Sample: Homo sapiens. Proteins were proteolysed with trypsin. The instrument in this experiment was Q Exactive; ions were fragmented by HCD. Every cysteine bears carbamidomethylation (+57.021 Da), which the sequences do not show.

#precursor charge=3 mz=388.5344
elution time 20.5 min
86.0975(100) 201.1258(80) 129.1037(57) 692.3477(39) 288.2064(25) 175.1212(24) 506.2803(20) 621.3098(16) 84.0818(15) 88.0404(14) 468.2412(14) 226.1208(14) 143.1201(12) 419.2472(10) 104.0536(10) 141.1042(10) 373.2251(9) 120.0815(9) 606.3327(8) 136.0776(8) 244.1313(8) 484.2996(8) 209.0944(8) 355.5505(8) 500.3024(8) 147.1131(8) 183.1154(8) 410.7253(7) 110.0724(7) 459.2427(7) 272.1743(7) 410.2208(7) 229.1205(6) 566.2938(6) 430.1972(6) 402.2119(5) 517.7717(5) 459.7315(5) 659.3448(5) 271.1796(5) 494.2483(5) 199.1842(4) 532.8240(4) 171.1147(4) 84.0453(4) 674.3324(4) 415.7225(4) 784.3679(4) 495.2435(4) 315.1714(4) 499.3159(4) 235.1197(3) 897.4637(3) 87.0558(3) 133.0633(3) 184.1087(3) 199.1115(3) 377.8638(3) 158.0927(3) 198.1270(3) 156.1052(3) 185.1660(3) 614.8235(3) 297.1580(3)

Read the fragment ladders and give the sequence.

Since the precursor at m/z 388.5344 has charge 3+, its neutral mass is 1162.581 Da.

We read the y series from the C-terminus, starting from water plus a proton (19.018):
y1 175.1212: +156.1034 = R
y2 288.2064: +113.0852 = L/I
y3 419.2472: +131.0408 = M
y4 506.2803: +87.0331 = S
y5 621.3098: +115.0295 = D
y6 692.3477: +71.0379 = A
Difference between MH+ and the last y ion: 471.24 = a gap, not read here

So far the sequence reads <gap 471.24>ADSMLR, with masses in place of the unread parts. Each L may be isoleucine.

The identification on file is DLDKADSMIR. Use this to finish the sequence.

471.24 Da is DLDK, whose residues add up to 471.233.
Total: 1162.565 Da calculated, 1162.581 Da from the precursor.

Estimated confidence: 0.99
Peak annotations:
  86.0975 L/I immonium
  201.1258 a2
  692.3477 y6
  288.2064 y2
  175.1212 y1
  506.2803 y4
  621.3098 y5
  84.0818 K-NH3 immonium
  88.0404 a1
  468.2412 y8++
  419.2472 y3
  104.0536 M immonium
  244.1313 DK internal
  410.7253 y7++
  229.1205 b2
  430.1972 DKAD internal
  402.2119 y7-NH3++
  459.7315 y8-NH3++
  271.1796 y2-NH3
  674.3324 y6-H2O
  495.2435 b9++
  315.1714 DKA internal
  158.0927 y1-NH3